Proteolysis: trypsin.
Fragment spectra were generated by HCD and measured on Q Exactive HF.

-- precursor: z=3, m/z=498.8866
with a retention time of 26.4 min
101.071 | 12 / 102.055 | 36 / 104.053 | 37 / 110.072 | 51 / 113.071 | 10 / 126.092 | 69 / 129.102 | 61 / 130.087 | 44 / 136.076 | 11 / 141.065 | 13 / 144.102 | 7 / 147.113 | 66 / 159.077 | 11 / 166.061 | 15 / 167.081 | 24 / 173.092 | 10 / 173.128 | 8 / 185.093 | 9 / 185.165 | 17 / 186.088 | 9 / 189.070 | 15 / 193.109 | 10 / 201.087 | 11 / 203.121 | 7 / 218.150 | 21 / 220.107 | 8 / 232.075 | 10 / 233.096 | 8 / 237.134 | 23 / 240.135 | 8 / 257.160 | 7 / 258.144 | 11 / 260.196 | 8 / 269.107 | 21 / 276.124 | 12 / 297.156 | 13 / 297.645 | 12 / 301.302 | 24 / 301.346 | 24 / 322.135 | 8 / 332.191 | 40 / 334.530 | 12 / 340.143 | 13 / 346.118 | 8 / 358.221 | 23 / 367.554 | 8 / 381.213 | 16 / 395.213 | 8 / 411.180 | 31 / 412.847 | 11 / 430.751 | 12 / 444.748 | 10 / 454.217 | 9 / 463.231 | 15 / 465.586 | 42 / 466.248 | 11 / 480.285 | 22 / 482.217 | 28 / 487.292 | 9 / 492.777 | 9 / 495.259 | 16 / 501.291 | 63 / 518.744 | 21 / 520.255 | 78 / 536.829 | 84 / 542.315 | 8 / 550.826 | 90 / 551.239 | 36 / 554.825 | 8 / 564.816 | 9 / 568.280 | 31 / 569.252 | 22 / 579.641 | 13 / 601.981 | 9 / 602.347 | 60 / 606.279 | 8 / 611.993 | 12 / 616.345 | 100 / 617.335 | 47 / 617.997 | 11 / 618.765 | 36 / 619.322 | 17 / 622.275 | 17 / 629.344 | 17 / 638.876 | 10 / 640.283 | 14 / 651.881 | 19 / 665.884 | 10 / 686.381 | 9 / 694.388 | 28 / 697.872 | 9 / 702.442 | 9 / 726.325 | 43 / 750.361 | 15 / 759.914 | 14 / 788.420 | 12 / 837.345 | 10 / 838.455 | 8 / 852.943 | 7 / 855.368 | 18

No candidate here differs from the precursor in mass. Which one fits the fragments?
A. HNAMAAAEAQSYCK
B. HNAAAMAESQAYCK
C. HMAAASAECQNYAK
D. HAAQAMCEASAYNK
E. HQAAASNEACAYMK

Answer: C, HMAAASAECQNYAK.

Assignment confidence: very strong
What each peak is:
- 147.113: y1
- 129.102: y1-H2O
- 110.072: immonium H
- 130.087: y1-NH3
- 726.325: y6
- 104.053: immonium M
- 551.239: b6-H2O
- 102.055: immonium E
- 411.180: b4
- 482.217: b5
- 569.252: b6
- 269.107: b2
- 218.150: y2
- 855.368: y7
- 622.275: b7-H2O
- 495.259: y4
- 381.213: y3
- 640.283: b7
- 340.143: b3
- 101.071: immonium Q
- 276.124: b6-H2O(2+)
- 136.076: immonium Y
- 837.345: y7-H2O
- 322.135: b3-H2O
- 606.279: y5-NH3
- 346.118: int(CQN)